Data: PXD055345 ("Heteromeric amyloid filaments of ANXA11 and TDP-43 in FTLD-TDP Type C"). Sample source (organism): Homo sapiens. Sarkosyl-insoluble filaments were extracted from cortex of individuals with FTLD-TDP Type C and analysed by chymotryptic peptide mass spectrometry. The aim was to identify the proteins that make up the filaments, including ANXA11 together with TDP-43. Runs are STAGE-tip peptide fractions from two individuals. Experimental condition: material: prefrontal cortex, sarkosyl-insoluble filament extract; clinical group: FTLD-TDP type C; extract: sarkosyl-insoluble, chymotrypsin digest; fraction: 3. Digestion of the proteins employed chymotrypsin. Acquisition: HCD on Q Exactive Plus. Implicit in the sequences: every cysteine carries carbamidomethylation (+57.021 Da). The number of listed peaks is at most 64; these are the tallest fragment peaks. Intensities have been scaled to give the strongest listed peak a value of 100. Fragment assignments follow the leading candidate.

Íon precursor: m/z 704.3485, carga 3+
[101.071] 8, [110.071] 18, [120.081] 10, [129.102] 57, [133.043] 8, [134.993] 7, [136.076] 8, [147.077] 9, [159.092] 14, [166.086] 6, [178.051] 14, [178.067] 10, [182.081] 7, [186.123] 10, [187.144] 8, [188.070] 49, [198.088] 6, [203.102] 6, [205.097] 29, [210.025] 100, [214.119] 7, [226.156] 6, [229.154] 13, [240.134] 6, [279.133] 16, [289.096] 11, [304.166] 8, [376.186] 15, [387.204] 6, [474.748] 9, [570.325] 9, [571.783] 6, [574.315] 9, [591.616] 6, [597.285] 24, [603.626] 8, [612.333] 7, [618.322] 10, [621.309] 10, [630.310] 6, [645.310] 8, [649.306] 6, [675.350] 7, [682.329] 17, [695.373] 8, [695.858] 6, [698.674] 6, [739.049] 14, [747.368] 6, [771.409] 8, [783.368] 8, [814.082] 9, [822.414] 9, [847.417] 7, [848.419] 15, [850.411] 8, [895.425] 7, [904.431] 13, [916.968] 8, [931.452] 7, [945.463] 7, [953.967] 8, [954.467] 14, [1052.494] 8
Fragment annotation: y1+ = 205.097, y2+ = 304.166, y5+ = 675.350, y6+ = 822.414, y8+ = 1052.494, b2+ = 289.096, b6++ = 387.204, b8+ = 931.452, b11++ = 645.310, b13++ = 783.368, b14++ = 847.417, b15++ = 904.431, b16++ = 953.967, b10-H2O++ = 571.783, b15-H2O++ = 895.425, b16-NH3++ = 945.463, a1+ = 133.043, precursor-NH3+++ = 698.674, imm(Q) = 101.071, imm(F) = 120.081, imm(W) = 159.092, b16++ isotope = 954.467
Plausible peptides:
1. CQKKIDASQTEFEKNVW (confidence 99%)
Modifications: only the fixed ones
Chemical formula: C92H143N25O30S
Share of listed intensity explained: 27%
Bond coverage: 10 of 16
Taxon: Homo sapiens
Observed mass: 2110.024 Da